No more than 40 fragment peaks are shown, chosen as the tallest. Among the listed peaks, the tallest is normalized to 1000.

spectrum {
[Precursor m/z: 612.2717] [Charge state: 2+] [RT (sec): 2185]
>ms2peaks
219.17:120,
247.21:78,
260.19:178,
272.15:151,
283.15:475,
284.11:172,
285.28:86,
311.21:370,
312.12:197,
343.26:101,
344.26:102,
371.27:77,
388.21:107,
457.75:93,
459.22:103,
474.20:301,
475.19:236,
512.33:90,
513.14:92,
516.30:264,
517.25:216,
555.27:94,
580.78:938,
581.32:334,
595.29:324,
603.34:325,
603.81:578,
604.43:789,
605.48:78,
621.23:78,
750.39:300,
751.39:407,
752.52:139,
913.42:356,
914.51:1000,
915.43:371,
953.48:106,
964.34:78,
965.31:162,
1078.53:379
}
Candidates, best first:
#1 M[Oxidation]YYM[Oxidation]SGAQIK [99%]
Mods: oxidation on M1 and oxidation on M4 | Molecular formula: C53H82N12O17S2 | Precursor mass error: -6.0 ppm | Explained intensity: 26% | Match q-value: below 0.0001 | Protein: Pyruvate dehydrogenase E1 component subunit beta (AB1Y20_019886, A0AB34JWF9) | Position in protein: 126-135 | Protein's organism: Prymnesium parvum | Measured neutral mass: 1222.529 Da | Order not fixed by the main ion series: M1-Y2, I9-K10
Interpreted peaks: 260.19 [y2]; 283.15 [a2]; 311.21 [b2]; 371.27 [y3-NH3]; 388.21 [y3]; 459.22 [y4]; 474.20 [b3]; 516.30 [y5]; 621.23 [b4]; 750.39 [y7]; 913.42 [y8]; 964.34 [b8]

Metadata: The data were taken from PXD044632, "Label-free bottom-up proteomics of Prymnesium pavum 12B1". The origin of the sample is Prymnesium parvum. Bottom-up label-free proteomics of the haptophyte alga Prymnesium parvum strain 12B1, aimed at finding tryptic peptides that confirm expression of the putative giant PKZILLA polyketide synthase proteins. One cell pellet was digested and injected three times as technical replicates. The sample: strain: 12B1; material: lyophilized cell pellet; extract: tryptic peptides (urea/SDS lysate). Proteins were digested with trypsin. Recorded with CID fragmentation (instrument: Orbitrap Fusion). Expect fragment mass errors of up to 0.5 m/z.